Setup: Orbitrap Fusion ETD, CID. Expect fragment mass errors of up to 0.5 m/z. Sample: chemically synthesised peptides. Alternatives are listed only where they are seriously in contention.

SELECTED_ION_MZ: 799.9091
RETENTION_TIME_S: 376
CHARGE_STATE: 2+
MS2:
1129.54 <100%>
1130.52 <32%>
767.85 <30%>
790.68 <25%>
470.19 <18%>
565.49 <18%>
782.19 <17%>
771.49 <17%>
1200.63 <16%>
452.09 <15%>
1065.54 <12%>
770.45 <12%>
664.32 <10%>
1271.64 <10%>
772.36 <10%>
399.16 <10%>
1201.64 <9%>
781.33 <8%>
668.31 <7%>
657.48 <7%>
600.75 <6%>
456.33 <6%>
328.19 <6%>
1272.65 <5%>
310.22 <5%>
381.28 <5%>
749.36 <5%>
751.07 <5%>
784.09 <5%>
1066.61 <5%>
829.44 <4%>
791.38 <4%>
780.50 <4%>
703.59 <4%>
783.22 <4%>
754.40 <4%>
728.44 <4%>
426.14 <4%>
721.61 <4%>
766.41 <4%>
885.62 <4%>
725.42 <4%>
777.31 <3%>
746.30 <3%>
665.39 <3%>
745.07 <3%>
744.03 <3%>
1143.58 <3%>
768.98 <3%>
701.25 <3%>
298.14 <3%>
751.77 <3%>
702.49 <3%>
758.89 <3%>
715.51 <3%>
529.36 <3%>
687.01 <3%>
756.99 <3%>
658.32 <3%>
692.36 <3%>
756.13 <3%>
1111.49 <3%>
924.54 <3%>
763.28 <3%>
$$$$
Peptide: TPEAAPM(ox)DLNSPVLK - almost certain, 99%
Molecular formula: C69H115N17O24S | Theoretical neutral mass: 1597.8022 Da | Precursor mass error: +0.9 ppm | Intensity explained: 59% | Backbone bonds with an ion: 8 of 14 | Precursor neutral mass: 1597.804 Da | Order taken from the database: P2-E3, P6-M7, N10-S11, P12-K15
Fragment ions: 310.22 [b3-18] | 328.19 [b3] | 381.28 [b4-18] | 399.16 [b4] | 452.09 [b5-18] | 456.33 [y4] | 470.19 [b5] | 565.49 [y10^2] | 600.75 [y11^2] | 657.48 [y6] | 658.32 [y6 13C] | 749.36 [y14^2] | 770.45 [y7] | 790.68 [precursor-18^2] | 829.44 [b8] | 885.62 [y8] | 1111.49 [y10-18] | 1129.54 [y10] | 1130.52 [y10 13C] | 1143.58 [b11] | 1200.63 [y11] | 1201.64 [y11 13C] | 1271.64 [y12] | 1272.65 [y12 13C]